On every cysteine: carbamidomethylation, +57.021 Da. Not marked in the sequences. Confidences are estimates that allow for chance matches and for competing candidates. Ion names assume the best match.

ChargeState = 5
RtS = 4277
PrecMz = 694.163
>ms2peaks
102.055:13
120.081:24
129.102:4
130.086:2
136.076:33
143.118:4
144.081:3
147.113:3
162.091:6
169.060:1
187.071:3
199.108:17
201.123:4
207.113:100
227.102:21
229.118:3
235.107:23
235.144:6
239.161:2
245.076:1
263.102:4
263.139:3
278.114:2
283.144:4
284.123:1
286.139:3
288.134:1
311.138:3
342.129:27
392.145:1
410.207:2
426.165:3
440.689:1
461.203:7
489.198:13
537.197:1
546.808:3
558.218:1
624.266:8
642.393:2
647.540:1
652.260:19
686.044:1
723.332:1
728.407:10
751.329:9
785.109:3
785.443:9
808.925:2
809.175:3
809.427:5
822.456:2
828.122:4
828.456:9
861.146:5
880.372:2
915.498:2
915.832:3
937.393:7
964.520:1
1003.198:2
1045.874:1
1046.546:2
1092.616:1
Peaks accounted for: 147.113 (y1+), 642.393 (y5+), 728.407 (y19+++), 785.109 (y21+++), 828.122 (y22+++), 861.146 (y23+++), 915.498 (y24+++), 964.520 (y25+++), 1045.874 (y27+++), 235.107 (b2+), 461.203 (b4+), 129.102 (y1-H2O+), 130.086 (y1-NH3+), 558.218 (b5-H2O+), 207.113 (a2+), 169.060 (int(EG-H2O)), 187.071 (int(EG)), 199.108 (int(PE-CO)), 201.123 (int(VE-CO)), 227.102 (int(PE)), 229.118 (int(VE)), 235.144 (int(YV-CO)), 245.076 (int(ED)), 263.102 (int(DF)), 263.139 (int(YV)), 283.144 (int(FY-CO)), 284.123 (int(PEG)), 286.139 (int(VEG)), 311.138 (int(FY)), 342.129 (int(PED)), 392.145 (int(EDF)), 410.207 (int(FYV)), 426.165 (int(DFY)), 489.198 (int(FPED)), 652.260 (int(PEDFY)), 751.329 (int(PEDFYV)), 102.055 (Imm-E), 120.081 (Imm-F), 136.076 (Imm-Y), 785.443 (y21+++ M+1), 828.456 (y22+++ M+1), 915.832 (y24+++ M+1)
Best candidate: SFPEDFYVEGLPEGVPFRRPSTFGIPRLEK
Match probability: 90%
Mods: none
Chemical formula: C162H240N40O45
Calculated mass: 3465.7721 Da
Taxon: Homo sapiens
Observed mass: 3465.779 Da
Order not fixed by the main ion series: S1-F2, G10-L11, P12-I25, P26-E29

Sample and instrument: Sample from Homo sapiens. The sample: material: cells; method: Q Exactive LC-MS/MS. Which fragmentation method? HCD.